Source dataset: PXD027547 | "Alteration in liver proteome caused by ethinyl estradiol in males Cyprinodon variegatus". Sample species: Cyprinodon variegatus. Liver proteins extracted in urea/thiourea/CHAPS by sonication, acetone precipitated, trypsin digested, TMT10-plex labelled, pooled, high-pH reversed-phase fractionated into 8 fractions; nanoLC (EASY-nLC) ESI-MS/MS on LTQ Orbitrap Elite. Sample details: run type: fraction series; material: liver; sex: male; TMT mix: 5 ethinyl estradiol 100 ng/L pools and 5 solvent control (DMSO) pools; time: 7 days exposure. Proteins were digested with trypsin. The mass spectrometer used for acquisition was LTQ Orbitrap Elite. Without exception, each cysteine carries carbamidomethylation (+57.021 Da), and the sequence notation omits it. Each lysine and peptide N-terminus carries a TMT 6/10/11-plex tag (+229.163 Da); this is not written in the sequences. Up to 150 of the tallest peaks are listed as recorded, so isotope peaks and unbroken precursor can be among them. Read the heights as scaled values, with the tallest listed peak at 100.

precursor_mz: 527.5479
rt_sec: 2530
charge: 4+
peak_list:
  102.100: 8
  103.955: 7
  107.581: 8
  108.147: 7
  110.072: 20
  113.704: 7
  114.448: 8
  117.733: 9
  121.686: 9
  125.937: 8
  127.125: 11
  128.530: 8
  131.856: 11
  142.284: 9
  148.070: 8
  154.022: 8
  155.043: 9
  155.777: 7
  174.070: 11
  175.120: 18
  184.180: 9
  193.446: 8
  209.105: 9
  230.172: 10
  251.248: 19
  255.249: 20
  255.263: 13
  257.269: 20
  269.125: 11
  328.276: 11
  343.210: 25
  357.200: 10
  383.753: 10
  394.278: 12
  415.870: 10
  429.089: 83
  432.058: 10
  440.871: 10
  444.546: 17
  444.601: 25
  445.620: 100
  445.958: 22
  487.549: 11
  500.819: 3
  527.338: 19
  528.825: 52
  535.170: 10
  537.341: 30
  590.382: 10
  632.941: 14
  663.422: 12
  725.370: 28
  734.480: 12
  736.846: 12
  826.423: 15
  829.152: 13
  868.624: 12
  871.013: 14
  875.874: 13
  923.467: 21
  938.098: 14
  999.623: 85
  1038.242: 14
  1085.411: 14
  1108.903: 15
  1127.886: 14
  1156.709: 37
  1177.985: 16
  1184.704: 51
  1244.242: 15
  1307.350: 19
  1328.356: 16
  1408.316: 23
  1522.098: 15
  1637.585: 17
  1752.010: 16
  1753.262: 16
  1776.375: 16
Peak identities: 175.120 is y1 +R, 343.210 is y3 +PA, 725.370 is y7, 826.423 is y8 +T, 923.467 is y9 +P, 394.278 is b3^2 +KVT, 999.623 is b5 +PD, 1184.704 is b7 +GQ, 1156.709 is a7, 110.072 is imm H, 230.172 is tag ion, 127.125 is reporter ion
Candidate peptides:
1) KVTPDGQPTSSAHPAR (90%)
Monoisotopic mass: 2106.1587 Da; Explained intensity: 24%; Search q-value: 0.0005; From protein: H/ACA ribonucleoprotein complex subunit 3 (A0A3Q2D449); Residues: 19-34; Observed mass: 2106.162 Da; Residues whose order the peaks leave open: K1-T3, P4-D5, G6-Q7, S10-H13, P14-A15